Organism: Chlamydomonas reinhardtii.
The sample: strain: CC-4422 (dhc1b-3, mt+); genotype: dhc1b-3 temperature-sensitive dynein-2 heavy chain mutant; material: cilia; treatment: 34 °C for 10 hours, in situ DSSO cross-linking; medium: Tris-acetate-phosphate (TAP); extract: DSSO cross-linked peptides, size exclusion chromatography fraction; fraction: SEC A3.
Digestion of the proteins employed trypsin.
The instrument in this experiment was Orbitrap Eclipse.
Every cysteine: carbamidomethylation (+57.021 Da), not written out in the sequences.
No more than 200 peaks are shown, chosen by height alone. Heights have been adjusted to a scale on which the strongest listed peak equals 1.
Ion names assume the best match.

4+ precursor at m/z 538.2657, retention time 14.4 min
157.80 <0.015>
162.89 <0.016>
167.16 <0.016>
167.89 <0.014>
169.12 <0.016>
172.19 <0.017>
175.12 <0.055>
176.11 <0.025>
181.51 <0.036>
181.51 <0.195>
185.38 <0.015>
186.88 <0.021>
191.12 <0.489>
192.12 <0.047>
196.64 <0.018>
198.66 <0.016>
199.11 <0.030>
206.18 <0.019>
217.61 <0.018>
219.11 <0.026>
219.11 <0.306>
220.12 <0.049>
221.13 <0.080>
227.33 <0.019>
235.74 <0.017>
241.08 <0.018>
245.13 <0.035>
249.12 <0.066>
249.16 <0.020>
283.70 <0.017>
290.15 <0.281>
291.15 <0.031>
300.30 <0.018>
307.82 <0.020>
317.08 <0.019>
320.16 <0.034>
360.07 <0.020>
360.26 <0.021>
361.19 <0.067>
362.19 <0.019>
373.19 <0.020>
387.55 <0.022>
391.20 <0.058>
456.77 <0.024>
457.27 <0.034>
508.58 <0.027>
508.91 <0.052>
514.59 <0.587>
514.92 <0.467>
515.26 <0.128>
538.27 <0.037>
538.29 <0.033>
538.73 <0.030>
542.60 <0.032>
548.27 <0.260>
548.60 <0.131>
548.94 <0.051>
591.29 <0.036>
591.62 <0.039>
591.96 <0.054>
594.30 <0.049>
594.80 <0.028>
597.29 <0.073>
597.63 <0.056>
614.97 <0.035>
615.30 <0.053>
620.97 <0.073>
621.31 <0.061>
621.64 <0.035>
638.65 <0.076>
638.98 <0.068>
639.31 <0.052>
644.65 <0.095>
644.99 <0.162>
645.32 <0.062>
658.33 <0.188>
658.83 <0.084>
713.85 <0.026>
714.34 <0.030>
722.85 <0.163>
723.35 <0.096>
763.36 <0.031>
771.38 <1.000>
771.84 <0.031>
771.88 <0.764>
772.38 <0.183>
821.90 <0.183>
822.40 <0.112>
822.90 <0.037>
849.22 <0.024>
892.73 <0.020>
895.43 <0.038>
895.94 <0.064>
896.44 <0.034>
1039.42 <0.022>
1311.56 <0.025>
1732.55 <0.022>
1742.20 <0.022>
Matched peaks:
| m/z | ion |
|---|---|
| 175.12 | y(1) |
| 456.77 | y(8)^2+ |
| 594.30 | y(10)^2+ |
| 658.33 | y(11)^2+ |
| 722.85 | y(12)^2+ |
| 771.38 | y(13)^2+ |
| 514.59 | y(13)^3+ |
| 821.90 | y(14)^2+ |
| 548.27 | y(14)^3+ |
| 895.43 | y(15)^2+ |
| 597.29 | y(15)^3+ |
| 620.97 | y(16)^3+ |
| 644.65 | y(17)^3+ |
| 219.11 | b(2) |
| 290.15 | b(3) |
| 361.19 | b(4) |
| 713.85 | y(12)-18^2+ |
| 714.34 | y(12)-17^2+ |
| 591.29 | b(6)-18 |
| 191.12 | a(2) |
| 538.27 | prec^4+ |
| 199.11 | internal TP |
| 221.13 | internal FT-28 |
| 249.12 | internal FT |
| 320.16 | internal AFT |
| 391.20 | internal AAFT |
| 192.12 | a(2) M+1 |
| 220.12 | b(2) M+1 |
| 291.15 | b(3) M+1 |
| 362.19 | b(4) M+1 |
| 514.92 | y(13)^3+ M+1 |
| 515.26 | y(13)^3+ M+2 |
| 548.60 | y(14)^3+ M+1 |
| 548.94 | y(14)^3+ M+2 |
| 594.80 | y(10)^2+ M+1 |
| 597.63 | y(15)^3+ M+1 |
| 621.31 | y(16)^3+ M+1 |
| 621.64 | y(16)^3+ M+2 |
| 644.99 | y(17)^3+ M+1 |
| 645.32 | y(17)^3+ M+2 |
| 658.83 | y(11)^2+ M+1 |
| 723.35 | y(12)^2+ M+1 |
| 771.88 | y(13)^2+ M+1 |
| 772.38 | y(13)^2+ M+2 |
| 822.40 | y(14)^2+ M+1 |
| 822.90 | y(14)^2+ M+2 |
| 895.94 | y(15)^2+ M+1 |
| 896.44 | y(15)^2+ M+2 |
Plausible peptides:
1) AFAAFTPEQCDRPSTPAKR	99%
Elemental formula: C93H144N28O29S | Monoisotopic mass: 2149.0375 Da | Order taken from the database: A1-F2, C10-D11, R12-K18